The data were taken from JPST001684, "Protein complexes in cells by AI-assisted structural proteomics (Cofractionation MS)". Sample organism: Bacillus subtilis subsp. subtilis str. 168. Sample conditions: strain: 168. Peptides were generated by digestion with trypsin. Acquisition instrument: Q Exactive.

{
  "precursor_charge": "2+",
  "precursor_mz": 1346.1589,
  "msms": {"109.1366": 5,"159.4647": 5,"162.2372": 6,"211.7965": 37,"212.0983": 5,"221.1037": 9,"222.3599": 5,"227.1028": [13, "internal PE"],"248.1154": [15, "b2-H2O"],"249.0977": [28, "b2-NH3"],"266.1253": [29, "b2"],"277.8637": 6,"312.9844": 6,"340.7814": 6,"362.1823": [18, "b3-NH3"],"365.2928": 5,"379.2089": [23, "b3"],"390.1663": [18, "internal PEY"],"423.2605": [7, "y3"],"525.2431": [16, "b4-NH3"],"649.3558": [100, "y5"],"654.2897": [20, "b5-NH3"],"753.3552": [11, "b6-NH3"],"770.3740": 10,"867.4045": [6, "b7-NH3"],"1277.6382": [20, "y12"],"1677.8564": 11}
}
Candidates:
* QHLYEVNMGATAVGTGLNADPEYIK (90%)
Theoretical neutral mass: 2690.3010 Da
Matched intensity: 74%
Source protein: Aspartate ammonia-lyase (ansB, P26899)
Position in protein: 223-247
Protein's organism: Bacillus subtilis